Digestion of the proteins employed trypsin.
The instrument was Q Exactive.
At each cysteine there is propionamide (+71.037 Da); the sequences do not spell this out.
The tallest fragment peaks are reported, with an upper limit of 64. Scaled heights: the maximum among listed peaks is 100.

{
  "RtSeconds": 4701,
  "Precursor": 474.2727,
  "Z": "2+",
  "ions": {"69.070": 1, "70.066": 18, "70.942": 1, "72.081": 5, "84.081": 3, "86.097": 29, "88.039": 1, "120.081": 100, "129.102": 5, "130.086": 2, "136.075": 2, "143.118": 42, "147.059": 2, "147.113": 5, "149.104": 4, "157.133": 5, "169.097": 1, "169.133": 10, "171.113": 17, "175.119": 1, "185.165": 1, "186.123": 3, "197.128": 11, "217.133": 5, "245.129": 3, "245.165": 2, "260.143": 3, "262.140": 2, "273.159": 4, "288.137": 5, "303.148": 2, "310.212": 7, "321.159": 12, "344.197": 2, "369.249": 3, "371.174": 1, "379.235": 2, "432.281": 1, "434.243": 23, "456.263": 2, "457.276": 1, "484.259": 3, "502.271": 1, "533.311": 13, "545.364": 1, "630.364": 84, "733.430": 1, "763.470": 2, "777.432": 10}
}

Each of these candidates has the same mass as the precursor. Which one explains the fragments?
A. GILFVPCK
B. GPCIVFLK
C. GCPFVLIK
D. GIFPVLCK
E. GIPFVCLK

Answer: D

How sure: 99%
Matched peaks: 70.066 immonium P | 72.081 immonium V | 84.081 immonium K-17 | 86.097 immonium L/I | 120.081 immonium F | 129.102 y1-18 | 130.086 y1-17 | 143.118 a2 | 147.113 y1 | 169.133 int PV-28 | 171.113 b2 | 197.128 int PV | 217.133 int FP-28 | 245.129 int FP | 260.143 int LC-28 | 288.137 int LC | 303.148 y2-18 | 310.212 int PVL | 321.159 y2 | 344.197 int FPV | 434.243 y3 | 484.259 int PVLC | 533.311 y4 | 630.364 y5 | 777.432 y6